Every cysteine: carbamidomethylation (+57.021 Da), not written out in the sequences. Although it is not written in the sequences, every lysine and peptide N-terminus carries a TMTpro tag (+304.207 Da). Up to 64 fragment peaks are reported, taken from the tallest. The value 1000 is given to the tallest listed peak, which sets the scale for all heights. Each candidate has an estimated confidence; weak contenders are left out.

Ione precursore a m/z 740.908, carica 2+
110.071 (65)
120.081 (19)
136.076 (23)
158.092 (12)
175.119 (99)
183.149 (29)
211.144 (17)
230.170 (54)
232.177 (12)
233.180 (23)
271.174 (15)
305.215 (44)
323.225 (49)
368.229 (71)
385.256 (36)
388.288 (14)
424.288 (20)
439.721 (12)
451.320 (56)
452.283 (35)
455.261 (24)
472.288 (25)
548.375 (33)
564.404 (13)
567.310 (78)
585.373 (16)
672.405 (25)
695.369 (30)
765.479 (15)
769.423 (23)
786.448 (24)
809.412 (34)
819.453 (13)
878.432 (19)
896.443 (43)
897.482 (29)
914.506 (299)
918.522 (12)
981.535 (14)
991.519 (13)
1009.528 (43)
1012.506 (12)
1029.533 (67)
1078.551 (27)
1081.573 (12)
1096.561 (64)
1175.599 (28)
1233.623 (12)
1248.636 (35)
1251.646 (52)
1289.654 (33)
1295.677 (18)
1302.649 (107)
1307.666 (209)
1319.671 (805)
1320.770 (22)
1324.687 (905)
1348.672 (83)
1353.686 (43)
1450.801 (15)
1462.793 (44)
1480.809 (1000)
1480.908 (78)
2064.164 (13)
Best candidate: FDQNSLSPIR 99%
Modified residues: only the fixed ones
Intensity explained: 44%
Bond coverage: 8 of 9
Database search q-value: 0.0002
Protein: Contactin associated protein family member 4 (Cntnap4, A0ABK0L7V6)
Taxon: Rattus norvegicus
Order not fixed by the main ion series: P8-I9
Interpreted peaks:
175.119 y1+
385.256 y3+
472.288 y4+
585.373 y5+
672.405 y6+
786.448 y7+
914.506 y8+
1029.533 y9+
452.283 b1+
567.310 b2+
695.369 b3+
809.412 b4+
896.443 b5+
1009.528 b6+
1096.561 b7+
158.092 y1-NH3+
271.174 y2-NH3+
368.229 y3-NH3+
455.261 y4-NH3+
769.423 y7-NH3+
897.482 y8-NH3+
1012.506 y9-NH3+
878.432 b5-H2O+
991.519 b6-H2O+
1078.551 b7-H2O+
1175.599 b8-H2O+
424.288 a1+
981.535 a6+
1480.809 prec+
120.081 imm. F
305.215 cleaved tag

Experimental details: The sample was prepared from Rattus norvegicus. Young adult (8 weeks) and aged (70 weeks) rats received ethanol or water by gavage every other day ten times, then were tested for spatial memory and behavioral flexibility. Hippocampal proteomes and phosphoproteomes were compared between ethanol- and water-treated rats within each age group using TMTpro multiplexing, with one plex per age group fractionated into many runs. Sample details: material: hippocampus; time: young adult (8 weeks old at start); tmt mix: ethanol gavage and water gavage rats; fraction: 5. The proteins underwent trypsin digestion. MS/MS acquired on Q Exactive HF.